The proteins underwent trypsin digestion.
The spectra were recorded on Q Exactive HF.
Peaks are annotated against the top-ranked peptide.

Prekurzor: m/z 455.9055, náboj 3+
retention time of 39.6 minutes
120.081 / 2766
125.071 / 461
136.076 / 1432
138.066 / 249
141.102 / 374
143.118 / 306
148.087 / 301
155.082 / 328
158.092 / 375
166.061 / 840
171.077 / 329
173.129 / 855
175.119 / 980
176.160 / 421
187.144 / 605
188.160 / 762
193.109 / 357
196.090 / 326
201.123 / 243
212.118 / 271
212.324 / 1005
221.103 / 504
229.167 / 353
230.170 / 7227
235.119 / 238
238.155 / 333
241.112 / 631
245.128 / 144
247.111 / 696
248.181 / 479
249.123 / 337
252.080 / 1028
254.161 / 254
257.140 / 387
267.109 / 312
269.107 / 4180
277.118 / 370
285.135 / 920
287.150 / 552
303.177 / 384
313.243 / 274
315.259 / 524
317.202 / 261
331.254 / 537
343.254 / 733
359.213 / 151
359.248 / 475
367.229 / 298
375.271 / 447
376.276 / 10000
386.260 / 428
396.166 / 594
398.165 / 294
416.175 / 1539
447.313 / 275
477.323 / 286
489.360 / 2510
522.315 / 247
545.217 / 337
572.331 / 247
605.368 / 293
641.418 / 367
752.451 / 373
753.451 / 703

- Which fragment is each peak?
  120.081 Imm-F, 230.170 cleaved tag, 241.112 a2, 249.123 internal-FE-CO, 257.140 internal-HF-CO, 269.107 b2, 277.118 internal-FE, 285.135 internal-HF, 359.248 y1-NH3, 376.276 y1, 398.165 b3-H2O, 416.175 b3, 489.360 y2, 545.217 b4

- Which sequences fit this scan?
  MHFESGSTLK(+229.16) (prob. 0.99)

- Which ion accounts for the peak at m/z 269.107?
  The ion b2 accounts for m/z 269.107: the first 2 residues (MH), charge 1+.

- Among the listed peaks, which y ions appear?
  y1 and y2.

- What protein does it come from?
  Ubiquitin carboxyl-terminal hydrolase isozyme L3 (Uchl3, Q9JKB1), residues 111 to 120.

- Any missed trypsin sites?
  No, none.